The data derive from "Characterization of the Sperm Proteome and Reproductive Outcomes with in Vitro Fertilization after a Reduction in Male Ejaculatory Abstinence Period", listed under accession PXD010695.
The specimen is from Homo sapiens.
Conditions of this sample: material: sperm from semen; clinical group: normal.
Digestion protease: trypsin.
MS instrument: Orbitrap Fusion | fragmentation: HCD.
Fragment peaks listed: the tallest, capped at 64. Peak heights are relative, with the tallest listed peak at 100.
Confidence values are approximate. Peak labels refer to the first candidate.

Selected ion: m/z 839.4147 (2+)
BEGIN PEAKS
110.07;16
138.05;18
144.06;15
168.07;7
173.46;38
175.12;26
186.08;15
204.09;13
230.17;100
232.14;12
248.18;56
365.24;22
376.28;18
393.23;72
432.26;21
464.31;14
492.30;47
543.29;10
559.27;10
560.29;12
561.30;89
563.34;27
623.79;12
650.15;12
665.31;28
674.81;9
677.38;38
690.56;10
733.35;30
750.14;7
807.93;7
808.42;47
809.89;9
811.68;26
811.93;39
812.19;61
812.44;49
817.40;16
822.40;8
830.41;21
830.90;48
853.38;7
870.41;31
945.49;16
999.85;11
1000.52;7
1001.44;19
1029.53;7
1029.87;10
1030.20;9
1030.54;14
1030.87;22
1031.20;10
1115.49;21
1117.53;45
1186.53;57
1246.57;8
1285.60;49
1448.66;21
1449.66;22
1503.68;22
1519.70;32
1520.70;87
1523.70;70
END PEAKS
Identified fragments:
| m/z | ion |
|---|---|
| 175.12 | y1 +R |
| 232.14 | y2 +G |
| 432.26 | y4 +TV |
| 561.30 | y5 +E |
| 733.35 | y7 +GD |
| 870.41 | y8 +H |
| 1001.44 | y9 +M |
| 1115.49 | y10 +N |
| 1186.53 | y11 +A |
| 1285.60 | y12 +V |
| 393.23 | b1 +[TMT6plex]-Y |
| 492.30 | b2 +V |
| 563.34 | b3 +A |
| 677.38 | b4 +N |
| 808.42 | b5 +M |
| 945.49 | b6 +H |
| 1117.53 | b8 +GD |
| 559.27 | b8^2+ |
| 1246.57 | b9 +E |
| 623.79 | b9^2+ |
| 543.29 | y5-H2O |
| 853.38 | y8-NH3 |
| 665.31 | b10-H2O^2+ |
| 365.24 | a1 |
| 464.31 | a2 |
| 830.41 | precursor-H2O^2+ |
| 830.90 | precursor-NH3^2+ |
| 110.07 | imm. H |
| 230.17 | intact tag |
Putative IDs:
* [TMT6plex]-YVANMHGDETVGR | 0.99
Modifications: a TMT 6/10/11-plex tag on the N-terminus
Precursor mass error: +0.3 ppm
Explained intensity: 54%
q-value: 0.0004
Protein match: Carboxypeptidase M (CPM, P14384)
Position in protein: 78-90
Precursor neutral mass: 1676.815 Da